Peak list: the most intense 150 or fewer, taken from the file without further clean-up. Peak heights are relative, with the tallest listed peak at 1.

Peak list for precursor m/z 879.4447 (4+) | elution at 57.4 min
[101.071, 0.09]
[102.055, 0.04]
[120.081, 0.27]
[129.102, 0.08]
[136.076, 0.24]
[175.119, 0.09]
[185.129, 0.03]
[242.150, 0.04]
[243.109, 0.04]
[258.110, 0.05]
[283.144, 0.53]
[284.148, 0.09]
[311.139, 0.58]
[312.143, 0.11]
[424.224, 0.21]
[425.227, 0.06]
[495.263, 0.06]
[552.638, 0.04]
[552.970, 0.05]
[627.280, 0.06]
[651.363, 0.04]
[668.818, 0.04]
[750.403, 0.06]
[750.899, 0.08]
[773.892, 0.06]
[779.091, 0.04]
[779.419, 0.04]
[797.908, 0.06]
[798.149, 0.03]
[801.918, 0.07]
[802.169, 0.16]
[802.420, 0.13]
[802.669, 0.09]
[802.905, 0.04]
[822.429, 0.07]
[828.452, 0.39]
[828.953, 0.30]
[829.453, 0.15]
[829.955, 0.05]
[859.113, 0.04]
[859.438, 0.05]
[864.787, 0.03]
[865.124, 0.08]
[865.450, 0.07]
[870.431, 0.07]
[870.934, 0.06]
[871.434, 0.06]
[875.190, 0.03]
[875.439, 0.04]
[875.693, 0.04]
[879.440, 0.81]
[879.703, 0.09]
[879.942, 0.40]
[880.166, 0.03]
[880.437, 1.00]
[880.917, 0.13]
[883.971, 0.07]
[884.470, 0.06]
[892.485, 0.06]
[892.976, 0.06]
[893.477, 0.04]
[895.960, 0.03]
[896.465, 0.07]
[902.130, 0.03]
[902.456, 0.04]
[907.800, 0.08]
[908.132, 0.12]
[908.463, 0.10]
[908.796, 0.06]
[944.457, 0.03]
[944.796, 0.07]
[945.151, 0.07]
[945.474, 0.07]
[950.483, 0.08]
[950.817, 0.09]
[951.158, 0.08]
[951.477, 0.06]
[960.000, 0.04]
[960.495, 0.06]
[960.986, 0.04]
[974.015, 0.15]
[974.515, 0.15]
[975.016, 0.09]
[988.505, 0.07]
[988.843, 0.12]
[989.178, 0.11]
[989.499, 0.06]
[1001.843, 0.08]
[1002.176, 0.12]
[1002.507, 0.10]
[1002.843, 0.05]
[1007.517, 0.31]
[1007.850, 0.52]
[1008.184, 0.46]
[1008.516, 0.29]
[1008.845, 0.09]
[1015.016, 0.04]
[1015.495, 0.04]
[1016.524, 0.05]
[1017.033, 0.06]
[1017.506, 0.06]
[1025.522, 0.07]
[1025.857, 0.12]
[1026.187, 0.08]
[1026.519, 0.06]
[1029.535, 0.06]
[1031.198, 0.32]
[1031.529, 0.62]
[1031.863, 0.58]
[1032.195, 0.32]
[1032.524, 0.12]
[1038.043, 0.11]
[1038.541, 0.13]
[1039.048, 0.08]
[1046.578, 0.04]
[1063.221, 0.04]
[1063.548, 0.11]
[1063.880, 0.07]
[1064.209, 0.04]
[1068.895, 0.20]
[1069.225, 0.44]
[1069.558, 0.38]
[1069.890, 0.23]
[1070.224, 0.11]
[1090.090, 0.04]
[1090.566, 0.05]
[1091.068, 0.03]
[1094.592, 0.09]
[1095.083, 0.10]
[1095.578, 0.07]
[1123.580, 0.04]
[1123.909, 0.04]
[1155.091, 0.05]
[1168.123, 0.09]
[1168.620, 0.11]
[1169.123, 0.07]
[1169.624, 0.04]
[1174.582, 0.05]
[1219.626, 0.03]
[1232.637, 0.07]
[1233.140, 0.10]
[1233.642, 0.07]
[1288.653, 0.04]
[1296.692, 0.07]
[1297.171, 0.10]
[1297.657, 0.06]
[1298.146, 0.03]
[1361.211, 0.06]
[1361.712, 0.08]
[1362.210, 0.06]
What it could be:
  FYLAGNQEQEFLQYQPQKQQGGTQSQKGKR - 0.99
Modifications: none; Error: +3.1 ppm; Intensity explained: 64%; Backbone bonds with an ion: 16 of 29
Fragment ions:
1031.53	y27+++ isotope
1031.86	y27+++ 2nd isotope
311.14	b2+
283.14	a2+
1007.85	y26+++ isotope
1008.18	y26+++ 2nd isotope
1069.23	y28+++ isotope
828.45	y15++
1069.56	y28+++ 2nd isotope
1031.20	y27+++
1032.20	y27+++ 3rd isotope
1007.52	y26+++
828.95	y15++ isotope
1008.52	y26+++ 3rd isotope
120.08	imm(F)
136.08	imm(Y)
1069.89	y28+++ 3rd isotope
424.22	b3+
1068.90	y28+++
802.17	y28++++ isotope
829.45	y15++ 2nd isotope
974.02	y17++
974.52	y17++ isotope
802.42	y28++++ 2nd isotope
1038.54	y18++ isotope
908.13	y23+++ isotope
988.84	y25+++ isotope
1038.04	y18++
1168.62	y20++ isotope
989.18	y25+++ 2nd isotope
312.14	b2+ isotope
1233.14	y21++ isotope
908.46	y23+++ 2nd isotope
802.67	y28++++ 3rd isotope
1168.12	y20++
175.12	y1+
101.07	imm(Q)
284.15	a2+ isotope
950.82	y24+++ isotope
975.02	y17++ 2nd isotope
1094.59	y19++
950.48	y24+++
1361.71	y23++ isotope
951.16	y24+++ 2nd isotope
1039.05	y18++ 2nd isotope
865.12	y22+++ isotope
907.80	y23+++
988.51	y25+++
883.97	y16-NH3++
1169.12	y20++ 2nd isotope
1233.64	y21++ 2nd isotope
1232.64	y21++
801.92	y28++++
1296.69	y22++
425.23	b3+ isotope
908.80	y23+++ 3rd isotope
1362.21	y23++ 2nd isotope
1361.21	y23++
495.26	b4+
1029.54	y10-NH3+
884.47	y16-NH3++ isotope
892.49	y16++
552.97	y15+++ isotope
829.96	y15++ 3rd isotope
258.11	int. QE
779.42	y20+++ isotope
552.64	y15+++
875.44	precursor-NH3++++ isotope
779.09	y20+++
243.11	int. NQ
102.06	imm(E)
875.69	precursor-NH3++++ 2nd isotope
242.15	int. LQ
1169.62	y20++ 3rd isotope
1046.58	y10+
864.79	y22+++
875.19	precursor-NH3++++
185.13	int. LA

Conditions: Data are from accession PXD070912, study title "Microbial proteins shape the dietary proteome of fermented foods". The sample: material: tempeh; extract: SDS lysate, S-Trap tryptic peptides. Enzymatic digestion was performed using trypsin. Instrument and fragmentation method: Orbitrap Exploris 480, HCD.